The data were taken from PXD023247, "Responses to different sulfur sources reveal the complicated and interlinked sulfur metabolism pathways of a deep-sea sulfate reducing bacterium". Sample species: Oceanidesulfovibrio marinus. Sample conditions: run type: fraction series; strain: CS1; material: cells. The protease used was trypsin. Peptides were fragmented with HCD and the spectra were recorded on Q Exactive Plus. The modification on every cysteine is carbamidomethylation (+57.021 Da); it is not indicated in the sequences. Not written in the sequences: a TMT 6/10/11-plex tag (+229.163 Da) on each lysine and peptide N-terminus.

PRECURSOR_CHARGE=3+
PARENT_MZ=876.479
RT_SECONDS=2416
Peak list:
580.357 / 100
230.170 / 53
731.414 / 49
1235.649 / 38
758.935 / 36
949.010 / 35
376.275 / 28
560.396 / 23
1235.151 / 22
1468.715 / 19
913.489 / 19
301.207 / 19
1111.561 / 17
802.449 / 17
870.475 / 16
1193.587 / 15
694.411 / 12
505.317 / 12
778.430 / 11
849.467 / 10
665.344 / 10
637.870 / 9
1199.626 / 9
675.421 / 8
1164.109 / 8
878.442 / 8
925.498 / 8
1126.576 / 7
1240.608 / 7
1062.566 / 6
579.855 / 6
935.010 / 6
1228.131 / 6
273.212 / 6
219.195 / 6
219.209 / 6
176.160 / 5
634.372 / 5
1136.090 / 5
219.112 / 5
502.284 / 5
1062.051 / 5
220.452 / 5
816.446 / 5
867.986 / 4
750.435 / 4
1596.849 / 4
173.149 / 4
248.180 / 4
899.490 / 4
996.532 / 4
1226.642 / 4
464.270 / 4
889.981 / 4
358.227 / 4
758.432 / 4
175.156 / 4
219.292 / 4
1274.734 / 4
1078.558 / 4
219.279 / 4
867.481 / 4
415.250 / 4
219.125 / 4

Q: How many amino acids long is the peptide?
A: 18 amino acid residues.

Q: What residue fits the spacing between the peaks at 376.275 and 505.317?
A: That is a gap of 129.042, so it matches glutamate (E) (residue mass 129.043).

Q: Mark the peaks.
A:
  376.275 y1 +K
  505.317 y2 +E
  731.414 y4 +PE
  802.449 y5 +A
  580.357 y6(2+) +K
  1274.734 y7 +D
  637.870 y7(2+)
  694.411 y8(2+) +I
  758.935 y9(2+) +E
  816.446 y10(2+) +D
  889.981 y11(2+) +F
  925.498 y12(2+) +A
  1164.109 y17(2+)
  301.207 b1 +A
  358.227 b2 +G
  415.250 b3 +G
  502.284 b4 +S
  665.344 b5 +Y
  778.430 b6 +I
  849.467 b7 +A
  996.532 b8 +F
  1111.561 b9 +D
  1240.608 b10 +E
  1468.715 b12 +ID
  913.489 b13(2+) +K
  949.010 b14(2+) +A
  1062.051 b16(2+) +PE
  1126.576 b17(2+) +E
  273.212 a1
  750.435 a6
  870.475 p-18(3+)
  219.112 internal AF
  230.170 intact tag

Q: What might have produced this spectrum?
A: AGGSYIAFDEIDKAPEEK
Confidence: confident, 99%

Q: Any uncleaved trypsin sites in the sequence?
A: 1, C-terminal to K13.

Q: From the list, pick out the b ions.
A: b1, b2, b3, b4, b5, b6, b7, b8, b9, b10, b12, b13, b14, b16 and b17.

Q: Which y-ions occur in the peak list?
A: y1, y2, y4, y5, y6, y7, y8, y9, y10, y11, y12 and y17.